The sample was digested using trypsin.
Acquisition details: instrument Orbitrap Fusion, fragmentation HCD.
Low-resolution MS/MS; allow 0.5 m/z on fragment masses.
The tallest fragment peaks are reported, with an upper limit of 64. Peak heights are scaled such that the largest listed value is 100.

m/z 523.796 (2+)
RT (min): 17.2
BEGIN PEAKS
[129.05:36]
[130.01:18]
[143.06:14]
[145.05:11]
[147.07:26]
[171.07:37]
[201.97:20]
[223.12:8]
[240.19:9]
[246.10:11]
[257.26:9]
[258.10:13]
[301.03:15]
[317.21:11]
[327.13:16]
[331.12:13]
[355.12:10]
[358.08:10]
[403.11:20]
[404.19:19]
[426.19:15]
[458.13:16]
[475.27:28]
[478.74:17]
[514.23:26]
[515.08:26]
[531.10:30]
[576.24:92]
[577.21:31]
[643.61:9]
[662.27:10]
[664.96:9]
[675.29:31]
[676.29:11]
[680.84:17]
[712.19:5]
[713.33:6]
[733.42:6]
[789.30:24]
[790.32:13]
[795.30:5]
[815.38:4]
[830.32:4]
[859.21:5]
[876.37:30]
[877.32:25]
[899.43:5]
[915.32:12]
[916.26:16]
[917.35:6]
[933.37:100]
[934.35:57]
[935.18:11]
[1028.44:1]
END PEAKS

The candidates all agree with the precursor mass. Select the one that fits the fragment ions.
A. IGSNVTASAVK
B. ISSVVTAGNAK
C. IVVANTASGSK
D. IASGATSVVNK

A (IGSNVTASAVK). In terms of matched b and y ions, the counts are 13 for A, 3 for B, 2 for C and 2 for D.

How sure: 99%
Fragment ions: 147.07 y1 | 246.10 y2 | 317.21 y3 | 404.19 y4 | 475.27 y5 | 576.24 y6 | 675.29 y7 | 789.30 y8 | 876.37 y9 | 933.37 y10 | 171.07 b2 | 258.10 b3 | 129.05 y1-H2O | 355.12 b4-NH3 | 712.19 b8-H2O | 713.33 b8-NH3 | 143.06 a2 | 458.13 y5-NH3 or y10-H2O²⁺ | 577.21 y6 13C | 676.29 y7 13C | 790.32 y8 13C | 934.35 y10 13C